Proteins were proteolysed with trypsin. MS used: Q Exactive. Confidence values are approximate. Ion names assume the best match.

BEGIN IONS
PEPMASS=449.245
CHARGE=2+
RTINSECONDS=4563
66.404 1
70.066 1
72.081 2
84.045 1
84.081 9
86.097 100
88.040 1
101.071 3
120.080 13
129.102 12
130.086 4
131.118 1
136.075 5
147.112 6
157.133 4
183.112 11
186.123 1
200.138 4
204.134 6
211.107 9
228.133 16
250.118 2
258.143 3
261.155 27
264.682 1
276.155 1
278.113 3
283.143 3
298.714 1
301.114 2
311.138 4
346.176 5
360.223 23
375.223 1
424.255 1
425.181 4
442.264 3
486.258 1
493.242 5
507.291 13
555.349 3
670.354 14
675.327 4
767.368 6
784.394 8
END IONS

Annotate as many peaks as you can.
y1 +K: 147.112
y2 +G: 204.134
y3 +G: 261.155
y4 +V: 360.223
y5 +F: 507.291
y6 +Y: 670.354
y7 +N: 784.394
b2 +LN: 228.133
y1-H2O: 129.102
y1-NH3: 130.086
y2-H2O: 186.123
y7-NH3: 767.368
b2-NH3: 211.107
a2: 200.138
int. NY-CO: 250.118
int. NY: 278.113
int. YF-CO: 283.143
int. YF: 311.138
int. NYF: 425.181
V immonium: 72.081
K-NH3 immonium: 84.081
L/I immonium: 86.097
F immonium: 120.080
Y immonium: 136.075

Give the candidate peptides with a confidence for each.
LNYFVGGK (firm)